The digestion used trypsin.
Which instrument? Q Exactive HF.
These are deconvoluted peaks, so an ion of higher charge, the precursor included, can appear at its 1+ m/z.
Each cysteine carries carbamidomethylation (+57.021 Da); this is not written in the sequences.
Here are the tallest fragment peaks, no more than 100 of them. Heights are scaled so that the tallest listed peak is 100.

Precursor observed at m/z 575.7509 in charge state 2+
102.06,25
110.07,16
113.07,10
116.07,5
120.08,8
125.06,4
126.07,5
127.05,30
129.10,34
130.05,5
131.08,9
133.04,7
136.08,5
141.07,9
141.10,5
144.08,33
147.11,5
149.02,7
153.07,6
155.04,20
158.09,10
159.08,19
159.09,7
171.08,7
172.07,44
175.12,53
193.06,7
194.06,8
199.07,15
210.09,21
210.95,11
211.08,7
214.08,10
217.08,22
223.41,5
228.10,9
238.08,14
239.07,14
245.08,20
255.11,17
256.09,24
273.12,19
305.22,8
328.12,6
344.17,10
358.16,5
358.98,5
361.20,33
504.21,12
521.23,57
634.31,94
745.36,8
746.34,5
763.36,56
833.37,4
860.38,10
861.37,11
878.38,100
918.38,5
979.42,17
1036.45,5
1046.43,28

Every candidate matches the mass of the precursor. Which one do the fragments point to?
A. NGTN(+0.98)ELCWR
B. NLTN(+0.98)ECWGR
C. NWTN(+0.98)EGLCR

NGTN(+0.98)ELCWR, choice A. Per candidate, the matched b and y ions number 10 for A, 2 for B and 2 for C.

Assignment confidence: 0.99
Assignments:
878.38  y6
634.31  y4
521.23  y3
763.36  y5
175.12  y1
172.07  b2
144.08  a2
361.20  y2
102.06  imm. E
256.09  b3-NH3
217.08  int(TN(+0.98))
245.08  int(N(+0.98)E)
155.04  b2-NH3
159.08  int(GT)
273.12  b3
979.42  y7
255.11  b3-H2O
199.07  int(TN(+0.98)-H2O)
504.21  y3-NH3
344.17  y2-NH3
158.09  y1-NH3
860.38  y6-H2O
131.08  int(GT-CO)
141.07  int(GT-H2O)
133.04  imm. C(cam)
159.09  imm. W
746.34  y5-NH3
358.16  int(N(+0.98)EL)
1036.45  y8